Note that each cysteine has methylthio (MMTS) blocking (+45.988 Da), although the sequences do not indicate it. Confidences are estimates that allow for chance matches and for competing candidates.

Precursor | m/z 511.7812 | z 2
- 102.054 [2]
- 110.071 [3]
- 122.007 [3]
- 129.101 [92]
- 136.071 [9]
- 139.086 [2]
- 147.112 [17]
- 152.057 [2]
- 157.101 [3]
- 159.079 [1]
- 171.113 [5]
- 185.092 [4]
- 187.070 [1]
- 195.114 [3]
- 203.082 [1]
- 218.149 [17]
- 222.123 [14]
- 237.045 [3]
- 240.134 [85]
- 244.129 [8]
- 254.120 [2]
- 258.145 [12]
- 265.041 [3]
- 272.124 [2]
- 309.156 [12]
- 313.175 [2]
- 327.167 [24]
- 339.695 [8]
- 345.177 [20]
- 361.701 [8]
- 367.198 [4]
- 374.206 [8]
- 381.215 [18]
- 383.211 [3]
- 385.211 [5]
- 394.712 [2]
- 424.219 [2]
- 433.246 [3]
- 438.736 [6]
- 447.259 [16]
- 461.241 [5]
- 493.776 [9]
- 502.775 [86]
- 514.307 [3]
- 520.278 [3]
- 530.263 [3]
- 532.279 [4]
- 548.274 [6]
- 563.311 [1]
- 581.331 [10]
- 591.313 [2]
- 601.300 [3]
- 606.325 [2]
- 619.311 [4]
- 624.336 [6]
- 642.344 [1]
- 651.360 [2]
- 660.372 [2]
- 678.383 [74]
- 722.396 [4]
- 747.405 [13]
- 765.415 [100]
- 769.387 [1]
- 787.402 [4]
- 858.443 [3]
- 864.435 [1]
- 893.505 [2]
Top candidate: EKSPSLYAK - firm, 99%
Calculated monoisotopic mass: 1021.5444 Da
Precursor neutral mass: 1021.548 Da
Order not fixed by the main ion series: S5-L6
Peak annotations:
- a1, 102.054
- y1-H2O, 129.101
- y1, 147.112
- int. SP, 185.092
- y2, 218.149
- b2-H2O, 240.134
- b2, 258.145
- int. SPS, 272.124
- b3-H2O, 327.167
- y6++, 339.695
- b3, 345.177
- y7-H2O++, 374.206
- y3, 381.215
- y7++, 383.211
- int. SPSL, 385.211
- b4-H2O, 424.219
- y8++, 447.259
- int. PSLY, 461.241
- precursor-H2O++, 502.775
- int. PSLYA, 532.279
- y5, 581.331
- b6-H2O, 624.336
- b6, 642.344
- y6-H2O, 660.372
- y6, 678.383
- y7-H2O, 747.405
- y7, 765.415
- b7-H2O, 787.402
- b8-H2O, 858.443
- y8, 893.505

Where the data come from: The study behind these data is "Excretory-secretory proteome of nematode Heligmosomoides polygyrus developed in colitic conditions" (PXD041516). Sample: Heligmosomoides polygyrus bakeri. Conditions of this sample: material: excretory-secretory products; time: L4 stage (6 days post infection). For digestion, trypsin was used. Run on LTQ Orbitrap Elite.